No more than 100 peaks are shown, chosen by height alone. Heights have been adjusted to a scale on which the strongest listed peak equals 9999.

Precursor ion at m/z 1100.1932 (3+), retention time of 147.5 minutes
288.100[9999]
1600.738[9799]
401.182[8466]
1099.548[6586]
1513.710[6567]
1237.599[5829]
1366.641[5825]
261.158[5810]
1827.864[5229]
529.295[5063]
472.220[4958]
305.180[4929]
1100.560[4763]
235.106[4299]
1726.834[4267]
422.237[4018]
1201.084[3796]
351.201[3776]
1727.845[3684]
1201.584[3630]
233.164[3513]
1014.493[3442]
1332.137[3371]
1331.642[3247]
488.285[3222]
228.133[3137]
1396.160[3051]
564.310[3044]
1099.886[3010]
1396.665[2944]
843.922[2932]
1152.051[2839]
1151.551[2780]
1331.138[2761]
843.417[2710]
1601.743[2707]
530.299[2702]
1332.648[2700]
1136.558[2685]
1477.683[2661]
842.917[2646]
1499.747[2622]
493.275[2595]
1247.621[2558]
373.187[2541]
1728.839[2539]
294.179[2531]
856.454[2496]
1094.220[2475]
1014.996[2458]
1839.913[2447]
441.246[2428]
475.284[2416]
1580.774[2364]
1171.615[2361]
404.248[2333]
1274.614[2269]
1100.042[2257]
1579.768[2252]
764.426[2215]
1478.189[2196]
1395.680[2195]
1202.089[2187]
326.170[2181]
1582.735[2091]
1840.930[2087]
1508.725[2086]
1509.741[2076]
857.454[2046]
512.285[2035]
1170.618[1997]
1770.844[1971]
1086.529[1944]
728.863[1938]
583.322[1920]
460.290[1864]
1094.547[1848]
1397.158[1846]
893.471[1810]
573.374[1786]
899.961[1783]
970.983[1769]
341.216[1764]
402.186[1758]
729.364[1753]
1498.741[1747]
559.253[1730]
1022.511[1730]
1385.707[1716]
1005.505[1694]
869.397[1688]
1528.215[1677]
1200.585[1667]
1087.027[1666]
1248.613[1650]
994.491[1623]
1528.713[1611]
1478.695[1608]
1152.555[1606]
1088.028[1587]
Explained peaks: 305.180 y3 +GTK, 404.248 y4 +V, 475.284 y5 +A, 1005.505 y10, 1247.621 y12 +NQ, 1508.725 y14 +NF, 1579.768 y15 +A, 1726.834 y16 +F, 1839.913 y17 +L, 288.100 b2 +(ac)-MN, 401.182 b3 +L, 472.220 b4 +A, 559.253 b5 +S, 373.187 a3, 228.133 int. AVG, 341.216 int. LAVG, 402.186 b3 M+1, 1509.741 y14 M+1, 1580.774 y15 M+1, 1727.845 y16 M+1, 1728.839 y16 M+2, 1840.930 y17 M+1
Leading candidate: (ac)-MNLASQSGDAGGSQLLFANFNQDNTSLAVGTK [99%]
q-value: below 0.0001 | Protein: WD repeat domain, phosphoinositide interacting 2 (WIPI2, A0A671WTM6) | Location: 50-81 | Residues whose order the peaks leave open: M1-N2, Q6-L15, N19-F20, N21-Q22, D23-L27, G30-K32
Likely co-fragmented peptide: LFIGGLSFETNEESLAAAFGK, charge 2, m/z 1101.06; its peaks: 261.158 b2, 351.201 y3, 422.237 y4, 488.285 b5, 493.275 y5, 564.310 y6, 764.426 y8, 893.471 y9, 1022.511 y10, 1136.558 y11, 1237.599 y12, 1366.641 y13, 1513.710 y14, 1600.738 y15, 1770.844 y17, 1827.864 y18

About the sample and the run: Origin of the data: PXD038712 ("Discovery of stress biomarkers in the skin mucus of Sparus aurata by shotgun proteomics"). Sample organism: Sparus aurata. Experimental condition: material: skin mucus; treatment: hypoxia. Enzymatic digestion was performed using trypsin. What were the spectra measured on? Q Exactive.